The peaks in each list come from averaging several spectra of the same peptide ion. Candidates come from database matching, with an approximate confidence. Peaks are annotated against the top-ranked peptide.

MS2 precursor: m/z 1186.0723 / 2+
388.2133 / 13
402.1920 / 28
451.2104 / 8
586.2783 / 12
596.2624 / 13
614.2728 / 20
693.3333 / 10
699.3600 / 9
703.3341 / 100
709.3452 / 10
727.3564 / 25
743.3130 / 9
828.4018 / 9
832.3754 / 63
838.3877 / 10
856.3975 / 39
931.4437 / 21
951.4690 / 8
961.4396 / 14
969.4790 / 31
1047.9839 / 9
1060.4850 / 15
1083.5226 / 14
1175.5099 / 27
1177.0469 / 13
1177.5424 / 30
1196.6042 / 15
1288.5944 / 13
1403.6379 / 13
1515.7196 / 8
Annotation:
| m/z | ion |
|---|---|
| 388.2133 | y4 |
| 703.3341 | y7 +PSM |
| 832.3754 | y8 +E |
| 931.4437 | y9 +V |
| 1060.4850 | y10 +E |
| 1175.5099 | y11 +D |
| 1288.5944 | y12 +L |
| 1515.7196 | y14 +LN |
| 1047.9839 | y19^2 |
| 451.2104 | b4 |
| 614.2728 | b5 +Y |
| 727.3564 | b6 +L |
| 856.3975 | b7 +E |
| 969.4790 | b8 +L |
| 1083.5226 | b9 +N |
| 1196.6042 | b10 +L |
| 596.2624 | b5-H2O |
| 709.3452 | b6-H2O |
| 838.3877 | b7-H2O |
| 951.4690 | b8-H2O |
| 586.2783 | a5 |
| 699.3600 | a6 |
| 828.4018 | a7 |
| 1177.0469 | precursor-H2O^2 |
| 1177.5424 | precursor-NH3^2 |
Potential peptides:
- IYSSYLELNLDEVEPSMSGPK, almost certain, 99%
Share of listed intensity explained: 88%
Bond coverage: 13 of 20
Stretches of unproven order: I1-Y2, P15-M17, S18-K21

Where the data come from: Species sampled: Zea mays. Fragment ions were generated by CID.